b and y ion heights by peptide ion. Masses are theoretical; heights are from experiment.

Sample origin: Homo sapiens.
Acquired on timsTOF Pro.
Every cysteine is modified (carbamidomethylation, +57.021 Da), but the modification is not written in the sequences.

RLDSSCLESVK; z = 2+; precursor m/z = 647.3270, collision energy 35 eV
246.181 637 y2
333.213 488 y3
385.219 401 b3
462.256 110 y4
559.283 362 b5
575.340 409 y5
719.314 999 b6
735.371 488 y6
832.398 472 b7
909.435 527 y8
961.441 566 b8
1024.462 94 y9
1048.473 354 b9
1137.546 189 y10
1147.541 79 b10

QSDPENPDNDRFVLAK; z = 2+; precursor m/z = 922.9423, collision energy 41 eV
218.150 451 y2
331.125 739 b3
331.234 442 y3
428.178 480 b4
557.220 509 b5
577.371 586 y5
671.263 317 b6
733.472 384 y6
883.343 999 b8
962.542 211 y8
1077.569 317 y9
1174.621 826 y10
1268.514 365 b11
1288.664 586 y11

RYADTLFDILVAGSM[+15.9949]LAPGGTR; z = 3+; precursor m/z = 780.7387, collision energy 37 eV
333.188 122 y3
390.210 250 y4
391.209 78 b3
434.222 389 b7++
453.229 483 y9++
487.262 938 y5
491.735 644 b8++
506.236 283 b4
517.258 322 y11++
548.277 821 b9++
558.299 539 y6
566.793 322 y12++
604.819 400 b10++
607.283 166 b5
623.335 289 y13++
654.353 677 b11++
671.383 999 y7
689.872 483 b12++
718.383 233 b13++
720.367 400 b6
737.390 488 y15++
818.419 255 y8
867.436 205 b7
867.466 266 y17++
905.451 455 y9
962.472 411 y10
982.463 744 b8
1004.514 305 b19++
1033.510 205 y11
1095.547 133 b9
1132.578 233 y12
1208.631 139 b10
1245.662 55 y13
1307.699 139 b11
1378.737 155 b12
1435.758 266 b13

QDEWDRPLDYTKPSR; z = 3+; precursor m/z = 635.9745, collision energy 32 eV
359.204 839 y3
487.299 370 y4
578.257 777 b9++
588.346 740 y5
674.354 506 y11++
751.410 987 y6
767.394 629 y12++
774.360 777 b12++
831.915 641 y13++
866.437 579 y7
889.429 530 y14++
979.521 999 y8

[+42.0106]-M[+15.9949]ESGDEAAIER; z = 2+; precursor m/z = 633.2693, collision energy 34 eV
304.162 485 y2
319.096 161 b2
406.128 490 b3
417.246 389 y3
488.283 490 y4
559.320 317 y5
578.176 329 b5
688.362 999 y6
707.219 239 b6
803.389 371 y7
860.411 233 y8
947.443 562 y9
1076.485 431 y10

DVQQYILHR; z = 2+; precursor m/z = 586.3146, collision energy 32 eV
312.178 473 y2
343.161 322 b3
425.262 999 y3
471.220 401 b4
538.346 223 y4
634.283 532 b5
701.409 565 y5
829.468 223 y6
957.526 217 y7

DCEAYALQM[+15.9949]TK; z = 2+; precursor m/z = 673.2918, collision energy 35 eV
276.065 528 b2
395.196 585 y3
405.107 785 b3
476.145 478 b4
523.254 492 y4
636.339 549 y5
639.208 150 b5
707.376 835 y6
710.245 421 b6
823.329 257 b7
870.439 999 y7
941.476 378 y8
1070.519 300 y9

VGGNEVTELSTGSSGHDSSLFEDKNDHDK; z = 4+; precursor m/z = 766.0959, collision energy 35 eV
399.199 542 y3
436.199 853 y7++
457.204 853 b5
556.273 930 b6
574.254 568 y9++
628.269 353 y5
674.312 465 y11++
756.363 95 y6
756.850 999 b16++
775.342 508 y13++
786.363 629 b8
872.382 801 y15++
899.447 103 b9
959.414 241 y17++
987.925 344 y18++
1000.433 422 y8
1031.472 560 b21++
1038.449 422 y19++
1081.965 448 y20++
1138.507 353 y21++
1203.028 405 y22++
1253.552 319 y23++
1260.585 319 y10

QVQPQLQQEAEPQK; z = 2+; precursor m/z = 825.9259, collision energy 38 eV
228.134 94 b2
356.193 598 b3
372.224 999 y3
453.246 87 b4
501.267 315 y4
572.304 405 y5
581.304 43 b5
694.388 236 b6
701.346 275 y6
822.447 173 b7
829.405 303 y7
950.505 114 b8
957.464 138 y8
1070.548 263 y9
1079.548 43 b9
1150.585 39 b10
1198.606 106 y10
1279.628 106 b11
1295.659 397 y11
1423.718 145 y12

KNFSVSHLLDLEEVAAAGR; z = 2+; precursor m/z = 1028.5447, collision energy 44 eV
390.214 541 b3
445.252 520 y5
544.320 343 y6
576.314 531 b5
663.346 874 b6
673.363 260 y7
800.405 458 b7
802.405 406 y8
913.489 448 b8
915.489 874 y9
1026.573 354 b9
1030.516 999 y10
1141.600 312 b10
1143.600 437 y11

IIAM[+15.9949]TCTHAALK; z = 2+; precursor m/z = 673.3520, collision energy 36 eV
227.175 415 b2
260.197 694 y2
298.213 940 b3
331.234 474 y3
402.271 999 y4
539.330 559 y5
546.296 517 b5
640.378 474 y6
800.408 813 y7
901.456 542 y8
1048.491 254 y9
1086.507 406 b10
1119.529 508 y10

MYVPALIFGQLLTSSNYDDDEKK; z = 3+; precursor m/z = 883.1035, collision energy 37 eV
275.208 149 y2
295.111 661 b2
394.180 436 b3
404.250 253 y3
519.277 88 y4
562.269 82 b5
634.304 67 y5
651.278 250 y11++
675.353 177 b6
749.331 122 y6
788.438 155 b7
856.902 295 y15++
912.395 113 y7
930.437 350 y16++
935.506 116 b8
986.979 165 y17++
1026.438 30 y8
1043.521 177 y18++
1079.039 161 y19++
1113.469 140 y9
1127.566 999 y20++
1177.100 143 y21++
1200.501 177 y10
1301.549 82 y11
1414.633 104 y12